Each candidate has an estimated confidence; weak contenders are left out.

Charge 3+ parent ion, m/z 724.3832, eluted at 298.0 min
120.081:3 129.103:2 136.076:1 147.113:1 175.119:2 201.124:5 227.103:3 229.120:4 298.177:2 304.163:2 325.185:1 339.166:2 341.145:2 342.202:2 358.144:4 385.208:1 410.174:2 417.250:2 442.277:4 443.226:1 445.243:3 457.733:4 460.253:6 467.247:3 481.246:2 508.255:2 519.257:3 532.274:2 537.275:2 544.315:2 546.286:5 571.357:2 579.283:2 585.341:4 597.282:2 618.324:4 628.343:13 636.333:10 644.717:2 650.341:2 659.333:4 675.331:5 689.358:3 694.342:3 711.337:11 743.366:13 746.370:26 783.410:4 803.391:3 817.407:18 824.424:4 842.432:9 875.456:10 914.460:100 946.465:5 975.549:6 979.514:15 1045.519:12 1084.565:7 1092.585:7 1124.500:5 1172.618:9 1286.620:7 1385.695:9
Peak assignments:
y8+ 914.460
y6+ 746.370
y7+ 817.407
y13+ 1385.695
y12+ 1286.620
y10+ 1084.565
y5+ 675.331
y4+ 546.286
a2+ 201.124
b2+ 229.120
y8++ 457.733
imm(F) 120.081
internal PSLF 445.243
internal LPS 298.177
y1+ 175.119
internal PSLFV 544.315
y2+ 304.163
b3+ 342.202
internal AAEL 385.208
Best hit: DLLPSLFVDSGLPAAELEER [confident]
Modifications: none | Formula: C97H155N23O33 | Precursor mass error: +5.5 ppm | Explained intensity: 50% | Bonds covered: 12 of 19 | From protein: SWI/SNF complex subunit SWI3 (BN1205_033990, B9QG90) | Position in protein: 286-305 | Species: Toxoplasma gondii | Neutral mass: 2170.128 Da

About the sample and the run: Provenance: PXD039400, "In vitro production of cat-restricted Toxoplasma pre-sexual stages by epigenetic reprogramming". Species in the dataset: Homo sapiens and Toxoplasma gondii RH. Recorded for this sample: strain: RH AP2XII-1 mAID / AP2XI-2 mAID; material: infected human foreskin fibroblast cells; genotype: AP2XII-1 and AP2XI-2 conditional double knockdown (auxin-inducible degron); treatment: indole-3-acetic acid (AP2 depletion); time: 48 h; medium: DMEM with 10% fetal bovine serum. Protein digestion was performed with trypsin. Acquisition instrument: Q Exactive HF.